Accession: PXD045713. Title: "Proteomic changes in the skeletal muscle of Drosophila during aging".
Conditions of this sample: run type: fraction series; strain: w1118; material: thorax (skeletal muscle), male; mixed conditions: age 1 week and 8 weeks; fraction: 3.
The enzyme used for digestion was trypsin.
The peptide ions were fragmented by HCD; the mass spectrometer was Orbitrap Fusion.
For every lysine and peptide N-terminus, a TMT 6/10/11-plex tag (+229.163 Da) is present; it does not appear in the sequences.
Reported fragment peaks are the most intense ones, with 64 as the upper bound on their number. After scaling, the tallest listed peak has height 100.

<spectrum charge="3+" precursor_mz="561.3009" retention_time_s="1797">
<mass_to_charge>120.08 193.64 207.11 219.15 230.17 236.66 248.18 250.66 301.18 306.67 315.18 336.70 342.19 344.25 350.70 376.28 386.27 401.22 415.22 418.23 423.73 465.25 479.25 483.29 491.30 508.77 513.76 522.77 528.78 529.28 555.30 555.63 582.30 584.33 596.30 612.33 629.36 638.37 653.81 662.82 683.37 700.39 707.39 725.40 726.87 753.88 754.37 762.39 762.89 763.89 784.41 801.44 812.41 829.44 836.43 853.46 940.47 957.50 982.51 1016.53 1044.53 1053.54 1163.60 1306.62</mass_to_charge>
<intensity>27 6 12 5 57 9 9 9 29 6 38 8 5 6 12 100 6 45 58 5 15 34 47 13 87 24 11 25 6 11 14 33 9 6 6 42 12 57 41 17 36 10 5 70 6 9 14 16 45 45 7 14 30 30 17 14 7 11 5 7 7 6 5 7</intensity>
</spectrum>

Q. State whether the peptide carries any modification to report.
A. None.

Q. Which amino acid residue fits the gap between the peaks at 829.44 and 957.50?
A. The gap comes to 128.06. The residue that fits is glutamine (Q), residue mass 128.06.

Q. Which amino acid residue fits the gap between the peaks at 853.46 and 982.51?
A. Subtraction gives 129.05, which matches the residue mass of glutamate (E) (129.04).

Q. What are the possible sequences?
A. RNEAEQSFDK 99%

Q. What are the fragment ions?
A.
- 120.08: imm(F)
- 193.64: b1^2
- 230.17: whole tag
- 250.66: b2^2
- 306.67: b3-17^2
- 315.18: b3^2
- 342.19: b4-17^2
- 350.70: b4^2
- 376.28: y1
- 386.27: b1
- 415.22: b5^2
- 418.23: y5-18^2
- 479.25: b6^2
- 483.29: b2-17
- 491.30: y2
- 513.76: b7-18^2
- 522.77: b7^2
- 555.30: parent-18^3
- 555.63: parent-17^3
- 596.30: b8^2
- 612.33: b3-17
- 629.36: b3
- 638.37: y3
- 653.81: b9^2
- 683.37: b4-17
- 700.39: b4
- 707.39: y4-18
- 725.40: y4
- 801.44: a5
- 812.41: b5-17
- 829.44: b5
- 836.43: y5-17
- 853.46: y5
- 940.47: b6-17
- 957.50: b6
- 982.51: y6
- 1016.53: a7
- 1044.53: b7
- 1053.54: y7
- 1306.62: b9